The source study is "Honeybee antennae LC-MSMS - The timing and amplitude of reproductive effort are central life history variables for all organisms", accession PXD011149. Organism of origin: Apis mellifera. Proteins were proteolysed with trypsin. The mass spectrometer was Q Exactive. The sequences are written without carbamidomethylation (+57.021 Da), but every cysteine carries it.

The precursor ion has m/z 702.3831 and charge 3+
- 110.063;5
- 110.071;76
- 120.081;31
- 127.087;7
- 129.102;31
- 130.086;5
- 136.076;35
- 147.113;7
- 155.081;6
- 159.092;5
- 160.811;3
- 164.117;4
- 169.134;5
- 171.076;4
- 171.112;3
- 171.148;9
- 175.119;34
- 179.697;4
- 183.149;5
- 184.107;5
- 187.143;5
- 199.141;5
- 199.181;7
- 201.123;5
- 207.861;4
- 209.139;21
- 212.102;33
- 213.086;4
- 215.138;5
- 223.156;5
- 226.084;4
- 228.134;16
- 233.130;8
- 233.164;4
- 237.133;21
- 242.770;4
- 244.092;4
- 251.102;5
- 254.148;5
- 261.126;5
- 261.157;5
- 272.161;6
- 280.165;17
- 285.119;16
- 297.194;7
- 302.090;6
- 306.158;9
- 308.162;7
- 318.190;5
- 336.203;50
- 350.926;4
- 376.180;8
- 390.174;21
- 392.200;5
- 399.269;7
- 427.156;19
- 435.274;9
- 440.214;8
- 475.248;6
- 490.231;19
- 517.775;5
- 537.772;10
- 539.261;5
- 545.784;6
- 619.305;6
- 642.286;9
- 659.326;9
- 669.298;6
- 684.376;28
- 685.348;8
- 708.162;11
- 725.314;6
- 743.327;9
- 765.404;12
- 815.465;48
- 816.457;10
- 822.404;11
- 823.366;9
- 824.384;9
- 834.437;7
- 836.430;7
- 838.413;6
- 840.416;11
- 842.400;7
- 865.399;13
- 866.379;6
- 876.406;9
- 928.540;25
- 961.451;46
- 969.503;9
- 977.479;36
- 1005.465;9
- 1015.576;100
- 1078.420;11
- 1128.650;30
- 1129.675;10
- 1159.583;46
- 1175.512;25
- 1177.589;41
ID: VVHVSSSSGHLSLIPSETLR
Confidence: 99%
Modifications: none | Elemental formula: C91H153N27O30 | Precursor error: -0.1 ppm | Matched intensity: 47% | Species: Apis mellifera | Observed mass: 2104.127 Da | Residues whose order the peaks leave open: I14-L19
Peak assignments: {"y(1)": 175.119, "y(7)": 815.465, "y(8)": 928.540, "y(9)": 1015.576, "y(10)": 1128.650, "b(2)": 199.141, "b(3)": 336.203, "b(4)": 435.274, "b(8)++": 392.200, "b(9)": 840.416, "b(10)": 977.479, "b(11)++": 545.784, "b(12)": 1177.589, "y(6)-H2O": 684.376, "y(6)-NH3": 685.348, "b(3)-H2O": 318.190, "b(9)-H2O": 822.404, "b(12)-H2O": 1159.583, "a(2)": 171.148, "int(TL-CO)": 187.143, "int(LS)": 201.123, "int(VH-CO)": 209.139, "int(TL)": 215.138, "int(VH)": 237.133, "immonium H": 110.071}